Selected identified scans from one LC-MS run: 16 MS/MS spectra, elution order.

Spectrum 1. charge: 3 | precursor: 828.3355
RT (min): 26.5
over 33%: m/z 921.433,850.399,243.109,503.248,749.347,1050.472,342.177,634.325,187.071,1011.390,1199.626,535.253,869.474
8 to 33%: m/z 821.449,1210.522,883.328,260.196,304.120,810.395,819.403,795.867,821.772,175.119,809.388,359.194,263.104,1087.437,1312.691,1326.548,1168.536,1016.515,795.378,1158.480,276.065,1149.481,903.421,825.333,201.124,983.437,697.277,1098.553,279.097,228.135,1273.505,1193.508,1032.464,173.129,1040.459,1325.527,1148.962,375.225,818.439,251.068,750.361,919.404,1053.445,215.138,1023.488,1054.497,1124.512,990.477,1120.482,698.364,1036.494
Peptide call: GEGC[Carbamidomethyl]NEHVQFDC[Carbamidomethyl]EATDVC[Carbamidomethyl]DLK - 0.99
Modified residues: carbamidomethylation on C4, carbamidomethylation on C12 and carbamidomethylation on C18; Error: +0.5 ppm; Matched intensity: 45%; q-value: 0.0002; Precursor neutral mass: 2481.985 Da
Peak identities: y8 (921.43), y7 (850.40), y6 (749.35), y9 (1050.47), y5 (634.33), b2 (187.07), b9 (1011.39), y4 (535.25), y10 (1210.52), b8 (883.33), y2 (260.20), int. FD (263.10), b10 (1158.48), int. DC[Carbamidomethyl] (276.07), y8-H2O (903.42), y16++ (983.44), int. VQ (228.14), b11 (1273.51), y9-H2O (1032.46), y17++ (1040.46), y11 (1325.53), y19++ (1148.96), y3 (375.23)

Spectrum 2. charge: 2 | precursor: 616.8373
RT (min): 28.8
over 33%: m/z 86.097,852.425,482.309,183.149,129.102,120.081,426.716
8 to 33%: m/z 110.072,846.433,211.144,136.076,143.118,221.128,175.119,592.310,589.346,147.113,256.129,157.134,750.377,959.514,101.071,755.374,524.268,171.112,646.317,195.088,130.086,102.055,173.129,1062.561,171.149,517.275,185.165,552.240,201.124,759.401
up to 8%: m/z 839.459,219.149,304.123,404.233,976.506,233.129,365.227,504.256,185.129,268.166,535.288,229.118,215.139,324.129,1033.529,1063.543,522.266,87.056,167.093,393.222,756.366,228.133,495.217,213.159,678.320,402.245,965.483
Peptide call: AVPLPYGPQYK - 0.99
Modified residues: none; Error: -0.1 ppm; Matched intensity: 41%; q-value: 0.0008; Precursor neutral mass: 1231.660 Da
Peak identities: L/I immonium (86.10), y7 (852.43), y1-H2O (129.10), y7++ (426.72), Y immonium (136.08), a2 (143.12), y5 (592.31), y1 (147.11), Q immonium (101.07), y6 (755.37), b2 (171.11), y1-NH3 (130.09), y9 (1062.56), y4-H2O (517.28), b3 (268.17), y4 (535.29)

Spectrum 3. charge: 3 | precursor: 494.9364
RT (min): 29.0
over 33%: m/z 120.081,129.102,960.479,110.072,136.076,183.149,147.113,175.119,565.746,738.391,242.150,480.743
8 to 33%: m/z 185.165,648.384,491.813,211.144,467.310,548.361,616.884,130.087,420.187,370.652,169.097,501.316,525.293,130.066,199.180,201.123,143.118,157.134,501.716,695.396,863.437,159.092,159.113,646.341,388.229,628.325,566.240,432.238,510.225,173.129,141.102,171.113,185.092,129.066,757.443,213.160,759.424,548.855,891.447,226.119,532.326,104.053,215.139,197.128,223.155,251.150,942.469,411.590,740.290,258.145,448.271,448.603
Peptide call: AGIAPLPSIDHTYK - 0.90
Modified residues: none; Error: -0.3 ppm; Matched intensity: 29%; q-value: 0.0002; Precursor neutral mass: 1481.787 Da
Peak identities: y1-H2O (129.10), y8 (960.48), H immonium (110.07), Y immonium (136.08), y1 (147.11), b3 (242.15), y8++ (480.74), y1-NH3 (130.09), b2 (129.07), y8-H2O (942.47)

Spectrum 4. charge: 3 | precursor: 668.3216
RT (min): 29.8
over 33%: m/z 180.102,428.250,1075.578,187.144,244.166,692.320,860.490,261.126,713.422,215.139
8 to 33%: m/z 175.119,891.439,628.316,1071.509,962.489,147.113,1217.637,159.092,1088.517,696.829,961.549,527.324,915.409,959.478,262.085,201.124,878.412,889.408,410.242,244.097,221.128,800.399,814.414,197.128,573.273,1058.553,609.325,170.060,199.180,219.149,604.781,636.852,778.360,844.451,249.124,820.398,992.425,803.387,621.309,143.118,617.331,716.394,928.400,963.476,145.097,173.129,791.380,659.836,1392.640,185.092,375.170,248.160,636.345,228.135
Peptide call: NAEQLQDELAAQDESITK - 0.90
Modified residues: none; Error: -3.1 ppm; Matched intensity: 14%; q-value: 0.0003; Precursor neutral mass: 2001.943 Da
Peak identities: y10 (1075.58), y8 (891.44), y9 (962.49), y1 (147.11), y10-NH3 (1058.55), y7 (820.40), y7-NH3 (803.39), b8 (928.40), y2 (248.16)

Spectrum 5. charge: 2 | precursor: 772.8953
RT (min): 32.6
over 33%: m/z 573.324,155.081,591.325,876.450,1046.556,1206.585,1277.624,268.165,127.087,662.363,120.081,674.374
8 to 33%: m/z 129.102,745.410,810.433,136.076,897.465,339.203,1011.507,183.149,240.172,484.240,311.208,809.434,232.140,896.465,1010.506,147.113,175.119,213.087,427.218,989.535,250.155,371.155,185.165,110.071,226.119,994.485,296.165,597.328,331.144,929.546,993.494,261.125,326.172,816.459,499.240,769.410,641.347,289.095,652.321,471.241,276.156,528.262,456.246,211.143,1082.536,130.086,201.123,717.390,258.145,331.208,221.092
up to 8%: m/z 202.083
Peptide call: GPIAC[Carbamidomethyl]GIMATPSLEK - 0.99
Modified residues: carbamidomethylation on C5; Error: +1.4 ppm; Matched intensity: 54%; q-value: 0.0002; Precursor neutral mass: 1543.776 Da
Peak identities: y5 (573.32), b2 (155.08), y8 (876.45), y10 (1046.56), y11 (1206.59), y12 (1277.62), b3 (268.17), a2 (127.09), y6 (674.37), y1-H2O (129.10), y7 (745.41), b4 (339.20), a3 (240.17), a4 (311.21), y1 (147.11), int. PSLE (427.22), y9 (989.54), b3-H2O (250.16), int. C[Carbamidomethyl]GI (331.14), int. AC[Carbamidomethyl]G (289.10), y2 (276.16), y1-NH3 (130.09), int. SL (201.12), y2-H2O (258.15)
Probable co-eluting peptide: IPDSAITASSSSNANSFAPYVGR [z=3] - y1 (175.12), b2 (211.14), y2 (232.14), b3 (326.17), y3 (331.21), b5 (484.24), y5 (591.33), b6 (597.33), y6 (662.36), b8 (769.41), y7 (809.43), y8 (896.47), y9 (1010.51)

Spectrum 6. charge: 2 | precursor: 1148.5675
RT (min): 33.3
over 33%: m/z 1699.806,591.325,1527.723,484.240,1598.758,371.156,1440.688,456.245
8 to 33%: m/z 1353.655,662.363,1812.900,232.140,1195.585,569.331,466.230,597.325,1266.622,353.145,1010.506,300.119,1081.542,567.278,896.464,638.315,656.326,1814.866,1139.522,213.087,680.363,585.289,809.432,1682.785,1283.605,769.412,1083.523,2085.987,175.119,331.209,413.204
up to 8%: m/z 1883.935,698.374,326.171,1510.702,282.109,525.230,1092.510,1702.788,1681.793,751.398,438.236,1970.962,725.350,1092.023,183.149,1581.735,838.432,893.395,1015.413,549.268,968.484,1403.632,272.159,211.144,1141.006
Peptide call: IPDSAITASSSANANSFAPYVGR - 0.99
Modified residues: none; Error: +3.2 ppm; Matched intensity: 87%; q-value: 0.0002; Precursor neutral mass: 2295.120 Da
Peak identities: y17 (1699.81), y5 (591.33), y15 (1527.72), b5 (484.24), y16 (1598.76), int. PDSA (371.16), y14 (1440.69), a5 (456.25), y13 (1353.66), y6 (662.36), y18 (1812.90), y2 (232.14), y11 (1195.59), a6 (569.33), b5-H2O (466.23), b6 (597.33), y12 (1266.62), y9 (1010.51), int. PDS (300.12), y10 (1081.54), y8 (896.46), int. PD (213.09), b7-H2O (680.36), int. PDSAIT (585.29), y7 (809.43), y17-NH3 (1682.79), b8 (769.41), b12-H2O (1083.52), y21 (2085.99), y1 (175.12), y3 (331.21), b4 (413.20), y19 (1883.94), b7 (698.37), b3 (326.17), y15-NH3 (1510.70), int. PDS-H2O (282.11), y17-H2O (1681.79), b8-H2O (751.40), y20 (1970.96), y22++ (1092.02), a2 (183.15), y16-NH3 (1581.74), b9-H2O (838.43), int. SAI (272.16), b2 (211.14)

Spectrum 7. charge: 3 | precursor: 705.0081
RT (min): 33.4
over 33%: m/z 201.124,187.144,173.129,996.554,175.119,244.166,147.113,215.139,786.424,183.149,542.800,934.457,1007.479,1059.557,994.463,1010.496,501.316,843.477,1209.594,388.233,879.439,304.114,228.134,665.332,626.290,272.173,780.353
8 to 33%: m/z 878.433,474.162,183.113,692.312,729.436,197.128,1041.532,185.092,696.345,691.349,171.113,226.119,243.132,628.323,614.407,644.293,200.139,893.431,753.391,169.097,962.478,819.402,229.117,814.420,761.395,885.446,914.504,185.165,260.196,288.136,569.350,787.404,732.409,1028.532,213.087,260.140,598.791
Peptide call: TWSPTAPSC[Carbamidomethyl]EPITC[Carbamidomethyl]PALPK - 0.90
Modified residues: carbamidomethylation on C9 and carbamidomethylation on C14; Error: +0.2 ppm; Matched intensity: 16%; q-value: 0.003; Precursor neutral mass: 2112.002 Da
Peak identities: y9 (996.55), y2 (244.17), y1 (147.11), y7 (786.42), b6-H2O (626.29), b6 (644.29), b2 (288.14), a2 (260.14)

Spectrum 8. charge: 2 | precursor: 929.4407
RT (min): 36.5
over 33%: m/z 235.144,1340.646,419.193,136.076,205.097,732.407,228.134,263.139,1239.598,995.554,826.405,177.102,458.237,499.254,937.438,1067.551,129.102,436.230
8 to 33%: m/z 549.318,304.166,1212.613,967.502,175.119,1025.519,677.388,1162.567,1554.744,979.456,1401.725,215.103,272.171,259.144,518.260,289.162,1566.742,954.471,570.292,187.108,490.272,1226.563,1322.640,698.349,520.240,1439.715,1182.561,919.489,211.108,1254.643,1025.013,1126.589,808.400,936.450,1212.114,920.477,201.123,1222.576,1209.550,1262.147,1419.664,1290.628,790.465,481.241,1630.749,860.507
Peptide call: VQFEQC[Carbamidomethyl]M[Oxidation]ELQLFNR - 0.90
Modified residues: carbamidomethylation on C6 and oxidation on M7; Error: +6.4 ppm; Matched intensity: 18%; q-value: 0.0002; Precursor neutral mass: 1856.867 Da
Peak identities: b2 (228.13), y3 (436.23), y4 (549.32), y1 (175.12), y9-CH4SO (1162.57), y2 (289.16), y12-CH4SO (1566.74), y9 (1226.56), y7 (919.49), b2-NH3 (211.11), y9-NH3 (1209.55), y11-CH4SO (1419.66), y10-CH4SO (1290.63), y6 (790.47), y12 (1630.75)

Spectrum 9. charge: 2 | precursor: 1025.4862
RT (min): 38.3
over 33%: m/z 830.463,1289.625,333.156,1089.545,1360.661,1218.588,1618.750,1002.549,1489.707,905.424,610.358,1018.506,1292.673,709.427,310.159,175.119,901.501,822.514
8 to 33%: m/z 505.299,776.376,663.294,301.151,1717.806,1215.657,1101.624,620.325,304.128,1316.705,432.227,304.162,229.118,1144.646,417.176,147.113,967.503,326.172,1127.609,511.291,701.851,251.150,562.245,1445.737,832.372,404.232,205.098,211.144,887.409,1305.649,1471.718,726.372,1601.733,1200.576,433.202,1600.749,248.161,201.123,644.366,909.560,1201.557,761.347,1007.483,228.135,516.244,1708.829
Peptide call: FGQVEEAAEAIELTEEER - 0.99
Modified residues: none; Error: +2.0 ppm; Matched intensity: 53%; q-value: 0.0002; Precursor neutral mass: 2048.958 Da
Peak identities: y11 (1289.63), b3 (333.16), y9 (1089.55), y12 (1360.66), y10 (1218.59), y14 (1618.75), y13 (1489.71), y7 (905.42), y8 (1018.51), y1 (175.12), y6 (776.38), y5 (663.29), y15 (1717.81), b4 (432.23), y2 (304.16), int. VE (229.12), y4 (562.25), a4 (404.23), b2 (205.10), y7-H2O (887.41), y14-NH3 (1601.73), y10-H2O (1200.58), y3 (433.20), b15-NH3 (1600.75), int. VE-CO (201.12), y10-NH3 (1201.56), b7 (761.35), int. QV (228.14)

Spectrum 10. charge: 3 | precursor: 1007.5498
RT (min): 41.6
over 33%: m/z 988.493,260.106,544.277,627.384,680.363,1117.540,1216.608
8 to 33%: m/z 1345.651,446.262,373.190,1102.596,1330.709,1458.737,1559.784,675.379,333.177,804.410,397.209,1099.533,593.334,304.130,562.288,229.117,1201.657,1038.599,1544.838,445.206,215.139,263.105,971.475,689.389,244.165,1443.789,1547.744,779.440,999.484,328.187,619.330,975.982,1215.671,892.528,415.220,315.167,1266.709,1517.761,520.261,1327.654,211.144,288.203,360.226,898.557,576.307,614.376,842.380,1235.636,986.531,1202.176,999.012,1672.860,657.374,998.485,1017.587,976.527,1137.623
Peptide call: MQIFVKTLTGKTITLEVEPSDSIENVK - 0.99
Modified residues: none; Error: +4.1 ppm; Matched intensity: 45%; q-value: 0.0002; Precursor neutral mass: 3019.628 Da
Peak identities: y9 (988.49), b2 (260.11), y10 (1117.54), y11 (1216.61), y12 (1345.65), b3 (373.19), b10-NH3 (1102.60), y13 (1458.74), y14 (1559.78), y7 (804.41), y10-H2O (1099.53), int. EV (229.12), y22++ (1201.66), int. TL (215.14), y9-NH3 (971.48), y6 (689.39), b5 (619.33), b4 (520.26), y12-H2O (1327.65), y3 (360.23), y15 (1672.86), y21++ (1137.62)

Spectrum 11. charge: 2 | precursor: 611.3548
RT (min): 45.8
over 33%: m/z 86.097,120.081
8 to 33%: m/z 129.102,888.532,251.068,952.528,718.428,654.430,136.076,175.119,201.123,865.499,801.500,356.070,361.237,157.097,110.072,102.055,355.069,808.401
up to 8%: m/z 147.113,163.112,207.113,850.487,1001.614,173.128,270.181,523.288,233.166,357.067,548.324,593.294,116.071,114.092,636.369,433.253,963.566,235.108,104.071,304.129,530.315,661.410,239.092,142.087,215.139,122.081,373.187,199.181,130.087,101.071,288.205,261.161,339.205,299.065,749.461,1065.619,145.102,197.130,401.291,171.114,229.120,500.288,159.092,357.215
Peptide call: GVISFGLM[Oxidation]ILR - 0.99
Modified residues: oxidation on M8; Error: -0.1 ppm; Matched intensity: 64%; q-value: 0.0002; Precursor neutral mass: 1220.695 Da
Peak identities: L/I immonium (86.10), F immonium (120.08), a2 (129.10), y8-CH4SO (888.53), y8 (952.53), y6 (718.43), y6-CH4SO (654.43), y1 (175.12), int. IS (201.12), y7 (865.50), y7-CH4SO (801.50), b2 (157.10), int. SF-CO (207.11), y9-CH4SO (1001.61), int. IS-CO (173.13), b3 (270.18), y4 (548.32), y7++ (433.25), int. SF (235.11), y4-H2O (530.32), y5 (661.41), y2 (288.21), b4-H2O (339.21), y9 (1065.62), y3 (401.29), int. GL (171.11), b4 (357.22)

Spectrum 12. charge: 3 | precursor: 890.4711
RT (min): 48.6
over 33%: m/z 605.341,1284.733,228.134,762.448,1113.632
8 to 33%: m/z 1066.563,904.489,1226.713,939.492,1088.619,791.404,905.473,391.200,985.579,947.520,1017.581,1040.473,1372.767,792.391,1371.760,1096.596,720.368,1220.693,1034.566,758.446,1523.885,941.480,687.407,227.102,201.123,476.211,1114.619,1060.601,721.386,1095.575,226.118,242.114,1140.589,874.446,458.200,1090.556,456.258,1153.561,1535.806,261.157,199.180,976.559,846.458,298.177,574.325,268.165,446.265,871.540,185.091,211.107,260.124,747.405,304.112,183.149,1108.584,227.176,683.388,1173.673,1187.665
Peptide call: VQYFPEGSLLNTM[Oxidation]IISIIDSEKR - 0.90
Modified residues: oxidation on M13; Error: +5.0 ppm; Matched intensity: 16%; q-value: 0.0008; Precursor neutral mass: 2668.391 Da
Peak identities: b2 (228.13), y19++ (1066.56), b3 (391.20), y8 (947.52), y19-CH4SO++ (1034.57), y9 (1060.60), y13 (1535.81), b2-NH3 (211.11), y6 (747.41), y10 (1173.67)

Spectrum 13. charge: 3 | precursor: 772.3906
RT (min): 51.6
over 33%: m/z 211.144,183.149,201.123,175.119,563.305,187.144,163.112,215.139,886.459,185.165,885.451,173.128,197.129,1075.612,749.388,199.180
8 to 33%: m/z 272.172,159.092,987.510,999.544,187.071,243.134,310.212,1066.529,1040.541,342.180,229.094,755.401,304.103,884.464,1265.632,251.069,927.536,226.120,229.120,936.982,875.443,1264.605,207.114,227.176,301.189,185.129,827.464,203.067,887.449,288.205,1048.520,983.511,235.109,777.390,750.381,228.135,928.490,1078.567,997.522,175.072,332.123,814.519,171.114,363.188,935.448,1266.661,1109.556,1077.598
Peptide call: NNLIEFFTAAQNEFIHGPPR - 0.90
Modified residues: none; Error: +0.2 ppm; Matched intensity: 15%; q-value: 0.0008; Precursor neutral mass: 2314.150 Da
Peak identities: y1 (175.12), y5 (563.31), y2 (272.17), y17++ (987.51), y9 (1066.53), b3 (342.18), b2 (229.09), y11 (1265.63), y9-H2O (1048.52)

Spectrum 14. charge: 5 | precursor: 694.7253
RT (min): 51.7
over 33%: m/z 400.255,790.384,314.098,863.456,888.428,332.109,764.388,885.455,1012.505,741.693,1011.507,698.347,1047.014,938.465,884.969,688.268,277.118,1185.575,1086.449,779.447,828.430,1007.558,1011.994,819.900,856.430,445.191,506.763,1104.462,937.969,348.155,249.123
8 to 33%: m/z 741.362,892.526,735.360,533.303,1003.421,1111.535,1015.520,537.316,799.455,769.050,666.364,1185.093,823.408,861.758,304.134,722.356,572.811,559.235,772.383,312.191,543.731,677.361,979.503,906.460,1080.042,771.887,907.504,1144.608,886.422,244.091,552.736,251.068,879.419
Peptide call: DSELNEQADVFEAFVHM[Oxidation]AFEHDLLEHPGVK - 0.99
Modified residues: oxidation on M17; Error: -0.9 ppm; Matched intensity: 59%; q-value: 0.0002; Precursor neutral mass: 3468.590 Da
Peak identities: y4 (400.26), y20+++ (790.38), b3-H2O (314.10), y15++ (888.43), b3 (332.11), y19+++ isotope (741.69), y17++ (1011.51), y18+++ (698.35), y18++ (1047.01), y16++ isotope (938.47), b6 (688.27), int. FE (277.12), y7 (779.45), y9 (1007.56), y14++ (819.90), y15-CH4SO++ (856.43), b4 (445.19), y16++ (937.97), int. FEA (348.16), int. FE-CO (249.12), y19+++ (741.36), y8 (892.53), y19++ (1111.54), y5 (537.32), y6 (666.36), y20++ (1185.09), y21+++ (823.41), y22+++ (861.76), y10++ (572.81), b5 (559.24), y17-CH4SO++ (979.50), y10 (1144.61), int. NE (244.09), y15-H2O++ (879.42)

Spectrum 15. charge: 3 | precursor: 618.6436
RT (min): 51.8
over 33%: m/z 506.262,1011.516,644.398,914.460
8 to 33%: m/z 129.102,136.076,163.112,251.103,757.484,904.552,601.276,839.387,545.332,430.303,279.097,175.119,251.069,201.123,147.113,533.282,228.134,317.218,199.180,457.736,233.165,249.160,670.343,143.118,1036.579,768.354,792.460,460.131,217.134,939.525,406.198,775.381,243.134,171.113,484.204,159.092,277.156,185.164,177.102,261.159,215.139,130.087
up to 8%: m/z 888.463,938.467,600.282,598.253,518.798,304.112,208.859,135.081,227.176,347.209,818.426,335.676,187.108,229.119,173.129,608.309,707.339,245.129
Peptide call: DYLNDDDVFLVDLGLK - 0.99
Modified residues: none; Error: -0.3 ppm; Matched intensity: 30%; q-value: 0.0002; Precursor neutral mass: 1852.909 Da
Peak identities: y6 (644.40), y1-H2O (129.10), Y immonium (136.08), a2 (251.10), y7 (757.48), y8 (904.55), y5 (545.33), y4 (430.30), b2 (279.10), y1 (147.11), y3 (317.22), int. NDDD (460.13), y1-NH3 (130.09)

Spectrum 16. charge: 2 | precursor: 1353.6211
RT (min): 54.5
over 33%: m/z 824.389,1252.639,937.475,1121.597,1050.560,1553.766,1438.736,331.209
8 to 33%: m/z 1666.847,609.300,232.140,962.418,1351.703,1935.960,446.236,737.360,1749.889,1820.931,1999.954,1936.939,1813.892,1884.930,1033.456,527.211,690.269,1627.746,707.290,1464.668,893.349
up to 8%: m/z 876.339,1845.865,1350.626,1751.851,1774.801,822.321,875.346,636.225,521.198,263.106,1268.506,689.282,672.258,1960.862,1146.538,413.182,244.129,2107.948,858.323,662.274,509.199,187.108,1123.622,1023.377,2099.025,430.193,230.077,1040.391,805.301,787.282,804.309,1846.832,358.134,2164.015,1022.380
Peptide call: SVGADNYDAM[Oxidation]LDSVMALISQYDVGR - 0.99
Modified residues: oxidation on M10; Error: -1.3 ppm; Matched intensity: 79%; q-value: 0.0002; Precursor neutral mass: 2705.228 Da
Peak identities: y7 (824.39), y11 (1252.64), y8 (937.48), y10 (1121.60), y9 (1050.56), y14 (1553.77), y13 (1438.74), y3 (331.21), y15 (1666.85), y5 (609.30), y2 (232.14), y12 (1351.70), y18-CH4SO (1935.96), y4 (446.24), y6 (737.36), y16-CH4SO (1749.89), y17-CH4SO (1820.93), y18 (1999.95), y16 (1813.89), y17 (1884.93), b6-NH3 (527.21), b7-NH3 (690.27), b9-NH3 (876.34), b8 (822.32), b9-H2O (875.35), b12 (1268.51), b7-H2O (689.28), b3 (244.13), b2 (187.11), b10-NH3 (1023.38), y19-CH4SO (2099.03), b5 (430.19), int. DN (230.08), b10 (1040.39), b8-NH3 (805.30), b8-H2O (804.31), int. GADN (358.13), b10-H2O (1022.38)

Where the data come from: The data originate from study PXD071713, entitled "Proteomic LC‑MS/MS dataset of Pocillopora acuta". Species of origin: Pocillopora acuta. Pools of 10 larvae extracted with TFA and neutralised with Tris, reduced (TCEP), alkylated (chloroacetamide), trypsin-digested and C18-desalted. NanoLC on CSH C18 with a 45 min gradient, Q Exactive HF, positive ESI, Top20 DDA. Conditions of this sample: material: whole larvae (pool of 10); time: stage 4 settler. The proteins had been digested by trypsin. The mass spectrometer used was Q Exactive HF, with HCD as the fragmentation method.